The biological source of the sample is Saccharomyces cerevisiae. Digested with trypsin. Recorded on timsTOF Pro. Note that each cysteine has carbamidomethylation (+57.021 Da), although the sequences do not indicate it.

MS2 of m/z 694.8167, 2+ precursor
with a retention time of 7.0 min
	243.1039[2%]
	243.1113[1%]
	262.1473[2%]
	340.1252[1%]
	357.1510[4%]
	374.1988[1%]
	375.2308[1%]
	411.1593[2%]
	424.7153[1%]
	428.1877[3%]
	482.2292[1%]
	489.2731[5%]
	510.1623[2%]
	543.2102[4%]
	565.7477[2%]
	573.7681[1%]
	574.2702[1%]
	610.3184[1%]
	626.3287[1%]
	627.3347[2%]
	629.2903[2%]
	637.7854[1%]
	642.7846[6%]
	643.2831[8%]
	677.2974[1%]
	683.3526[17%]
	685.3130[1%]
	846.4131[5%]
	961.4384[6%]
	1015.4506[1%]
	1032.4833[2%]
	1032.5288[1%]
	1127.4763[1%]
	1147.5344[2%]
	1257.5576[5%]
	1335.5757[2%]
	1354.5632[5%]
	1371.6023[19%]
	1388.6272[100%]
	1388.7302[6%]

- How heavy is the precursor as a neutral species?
  Evaluating 2 × (m/z − 1.00728) gives 1387.619 Da.

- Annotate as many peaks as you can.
  y2 (262.1473); y3 (375.2308); y4 (489.2731); y5 (626.3287); y6 (683.3526); y7 (846.4131); y8 (961.4384); y9 (1032.4833); y10(2+) (573.7681); y11(2+) (637.7854); b2 (243.1113); b3 (357.1510); b4 (428.1877); b5 (543.2102); b10 (1127.4763); y9-17 (1015.4506); y11-17 (1257.5576); y11-17(2+) (629.2903); b3-17 (340.1252); b4-17 (411.1593); y10(2+) isotope (574.2702)

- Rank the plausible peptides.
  {"NQNADYGHNISR": "99%"}

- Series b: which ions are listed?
  b2, b3, b4, b5 and b10.

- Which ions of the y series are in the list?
  y2, y3, y4, y5, y6, y7, y8, y9, y10 and y11.

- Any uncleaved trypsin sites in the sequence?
  Missed cleavages: none.